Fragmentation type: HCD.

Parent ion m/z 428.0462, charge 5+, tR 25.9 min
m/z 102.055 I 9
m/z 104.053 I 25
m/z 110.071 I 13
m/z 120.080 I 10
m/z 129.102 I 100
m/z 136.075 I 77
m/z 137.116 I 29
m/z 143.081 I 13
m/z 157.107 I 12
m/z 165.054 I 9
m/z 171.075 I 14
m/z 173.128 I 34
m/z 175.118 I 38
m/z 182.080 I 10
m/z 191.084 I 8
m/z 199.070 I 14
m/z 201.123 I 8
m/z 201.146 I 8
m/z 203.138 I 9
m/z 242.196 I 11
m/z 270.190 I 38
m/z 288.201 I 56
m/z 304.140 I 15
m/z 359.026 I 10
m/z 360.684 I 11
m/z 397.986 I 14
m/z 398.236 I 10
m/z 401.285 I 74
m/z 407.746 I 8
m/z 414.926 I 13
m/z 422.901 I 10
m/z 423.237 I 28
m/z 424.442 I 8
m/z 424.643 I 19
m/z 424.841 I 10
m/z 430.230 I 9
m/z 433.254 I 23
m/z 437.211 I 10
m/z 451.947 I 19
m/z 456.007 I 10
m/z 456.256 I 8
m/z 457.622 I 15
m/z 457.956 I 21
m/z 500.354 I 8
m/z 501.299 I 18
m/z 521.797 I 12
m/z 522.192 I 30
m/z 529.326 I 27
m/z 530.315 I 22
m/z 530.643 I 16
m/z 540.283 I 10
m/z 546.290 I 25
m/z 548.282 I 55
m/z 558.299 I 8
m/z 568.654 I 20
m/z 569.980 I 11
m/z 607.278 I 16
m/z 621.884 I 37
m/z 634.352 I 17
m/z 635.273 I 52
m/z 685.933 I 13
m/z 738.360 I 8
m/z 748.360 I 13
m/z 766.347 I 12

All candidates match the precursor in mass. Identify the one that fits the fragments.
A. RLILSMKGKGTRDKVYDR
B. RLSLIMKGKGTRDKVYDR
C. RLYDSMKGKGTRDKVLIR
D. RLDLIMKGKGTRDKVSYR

Option: C; peptide: RLYDSMKGKGTRDKVLIR. Compare the matched b and y ions: 2 for A, 2 for B, 19 for C and 3 for D.

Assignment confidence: high, 99%
Assignments: 104.053: imm(M), 136.075: imm(Y), 157.107: y1-H2O, 175.118: y1, 201.146: y3++, 242.196: a2, 270.190: b2, 288.201: y2, 401.285: y3, 414.926: y11+++, 424.442: p-H2O^5, 424.643: p-NH3^5, 424.841: p-NH3^5 isotope, 433.254: b3, 457.622: y12+++, 457.956: y12+++ isotope, 500.354: y4, 501.299: y13+++, 529.326: y9++, 530.315: y14+++, 540.283: b9++, 546.290: b14+++, 548.282: b4, 568.654: y15+++, 621.884: y11++, 685.933: y12++, 738.360: a6, 766.347: b6